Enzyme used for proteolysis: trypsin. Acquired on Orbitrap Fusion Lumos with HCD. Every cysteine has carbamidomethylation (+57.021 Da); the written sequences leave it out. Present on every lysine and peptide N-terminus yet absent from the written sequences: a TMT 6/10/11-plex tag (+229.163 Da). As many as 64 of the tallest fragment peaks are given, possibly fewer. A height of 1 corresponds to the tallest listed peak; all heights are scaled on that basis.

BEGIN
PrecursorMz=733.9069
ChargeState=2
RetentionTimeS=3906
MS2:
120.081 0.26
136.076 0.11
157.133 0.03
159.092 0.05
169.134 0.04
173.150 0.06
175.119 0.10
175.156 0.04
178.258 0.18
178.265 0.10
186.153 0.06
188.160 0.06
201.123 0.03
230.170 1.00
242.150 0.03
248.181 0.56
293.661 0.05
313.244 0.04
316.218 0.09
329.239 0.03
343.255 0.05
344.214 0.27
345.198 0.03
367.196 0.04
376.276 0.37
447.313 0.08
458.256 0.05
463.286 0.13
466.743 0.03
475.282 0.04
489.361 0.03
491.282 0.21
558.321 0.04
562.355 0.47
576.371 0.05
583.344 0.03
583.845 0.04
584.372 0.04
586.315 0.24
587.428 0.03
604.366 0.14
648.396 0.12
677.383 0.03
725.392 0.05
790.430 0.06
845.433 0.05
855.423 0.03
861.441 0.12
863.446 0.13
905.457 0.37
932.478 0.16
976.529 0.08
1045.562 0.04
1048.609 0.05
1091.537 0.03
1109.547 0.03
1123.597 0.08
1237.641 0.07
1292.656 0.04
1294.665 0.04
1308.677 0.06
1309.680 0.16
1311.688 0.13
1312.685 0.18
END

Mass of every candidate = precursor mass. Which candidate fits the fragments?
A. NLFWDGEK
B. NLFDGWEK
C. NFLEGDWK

NFLEGDWK, labeled C. The number of matched b and y ions is 8 for A, 6 for B and 12 for C.

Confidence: high
Peak annotations: {"imm F": 120.081, "imm W": 159.092, "tag ion": 230.170, "a1": 316.218, "b1": 344.214, "y1": 376.276, "a2": 463.286, "b2": 491.282, "y2": 562.355, "a3": 576.371, "b3": 604.366, "y3": 677.383, "precursor-17^2": 725.392, "b5": 790.430, "y5-18": 845.433, "y5": 863.446, "b6": 905.457, "y6": 976.529, "b7": 1091.537, "y7": 1123.597}